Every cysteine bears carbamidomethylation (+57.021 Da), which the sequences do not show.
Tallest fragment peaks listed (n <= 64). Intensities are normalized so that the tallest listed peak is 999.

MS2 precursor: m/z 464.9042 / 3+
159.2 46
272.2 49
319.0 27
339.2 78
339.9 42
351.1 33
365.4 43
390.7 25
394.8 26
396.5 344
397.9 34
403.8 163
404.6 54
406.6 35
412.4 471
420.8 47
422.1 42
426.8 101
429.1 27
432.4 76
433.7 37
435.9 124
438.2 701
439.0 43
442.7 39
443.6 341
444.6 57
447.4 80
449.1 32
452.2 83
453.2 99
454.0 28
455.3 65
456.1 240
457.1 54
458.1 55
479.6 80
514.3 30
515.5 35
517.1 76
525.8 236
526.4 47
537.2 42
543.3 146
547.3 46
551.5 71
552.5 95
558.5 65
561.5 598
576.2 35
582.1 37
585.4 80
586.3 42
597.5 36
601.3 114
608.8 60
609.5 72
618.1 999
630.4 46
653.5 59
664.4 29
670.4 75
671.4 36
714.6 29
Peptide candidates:
- SALAHALQSSRHD | confident
Elemental formula: C57H93N21O20; Theoretical neutral mass: 1391.6906 Da; Mass error: +0.1 ppm; Intensity explained: 46%; Protein: Myosin-1 (Myh1, Q5SX40); Location: 1334-1346; Precursor neutral mass: 1391.691 Da; Termini: one end was not made by the enzyme
Peak annotations: 618.1 = y11^2, 561.5 = y10^2, 412.4 = y11^3, 396.5 = b8^2, 525.8 = y9^2, 435.9 = y12^3, 601.3 = y5, 552.5 = y10-18^2, 452.2 = a5, 551.5 = b6, 272.2 = b3, 159.2 = b2, 514.3 = y4, 664.4 = b7

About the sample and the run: The sample comes from Mus musculus. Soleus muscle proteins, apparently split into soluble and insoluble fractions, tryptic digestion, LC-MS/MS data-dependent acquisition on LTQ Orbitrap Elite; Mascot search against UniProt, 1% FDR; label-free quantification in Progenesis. Experimental condition: strain: C57BL/6J; material: soleus muscle; treatment: hindlimb unloading. Digestion was done with trypsin. MS instrument: LTQ Orbitrap Elite. Expect fragment mass errors of up to 0.5 m/z.